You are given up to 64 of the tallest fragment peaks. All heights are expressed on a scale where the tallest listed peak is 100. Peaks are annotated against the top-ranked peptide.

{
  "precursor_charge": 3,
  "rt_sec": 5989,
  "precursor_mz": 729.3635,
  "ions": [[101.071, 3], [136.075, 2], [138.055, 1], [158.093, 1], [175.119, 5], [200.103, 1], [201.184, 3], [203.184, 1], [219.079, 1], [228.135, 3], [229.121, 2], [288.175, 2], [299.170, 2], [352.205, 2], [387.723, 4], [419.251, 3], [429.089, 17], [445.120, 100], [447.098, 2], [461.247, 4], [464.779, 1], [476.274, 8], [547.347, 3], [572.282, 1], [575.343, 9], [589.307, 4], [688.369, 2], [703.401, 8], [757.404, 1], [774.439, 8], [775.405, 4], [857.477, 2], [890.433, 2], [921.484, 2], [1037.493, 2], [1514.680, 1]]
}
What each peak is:
* 101.071 = Q immonium
* 158.093 = y(1)-NH3
* 175.119 = y(1)
* 299.170 = internal-VQA
* 419.251 = b(1)
* 461.247 = y(4)
* 476.274 = b(2)
* 547.347 = a(3)
* 572.282 = y(5)-NH3
* 575.343 = b(3)
* 589.307 = y(5)
* 688.369 = y(6)
* 703.401 = b(4)
* 757.404 = b(5)-NH3
* 774.439 = b(5)
* 775.405 = y(7)
* 857.477 = b(6)-CH4SO
* 890.433 = y(8)
* 921.484 = b(6)
* 1037.493 = y(9)
Likeliest peptide: [iTRAQ8plex]-NGVQAM[Oxidation]VEFDSVQSAQR
ID confidence: 0.99
Formula: C84[13C]7H148N27[15N]O32S
Calculated mass: 2185.0740 Da
Error: -2.5 ppm
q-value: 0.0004
Source protein: Heterogeneous nuclear ribonucleoprotein L (Hnrnpl, F1LQ48)
Position in protein: 227-243

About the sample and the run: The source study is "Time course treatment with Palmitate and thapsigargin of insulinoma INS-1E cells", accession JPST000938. The sample comes from Rattus rattus. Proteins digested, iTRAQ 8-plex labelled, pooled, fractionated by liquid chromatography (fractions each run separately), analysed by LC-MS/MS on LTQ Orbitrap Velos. Recorded for this sample: material: INS-1E insulinoma cells; strain: INS-1E. Peptides were produced with trypsin as the protease. Fragmentation by HCD; spectra measured on LTQ Orbitrap Velos.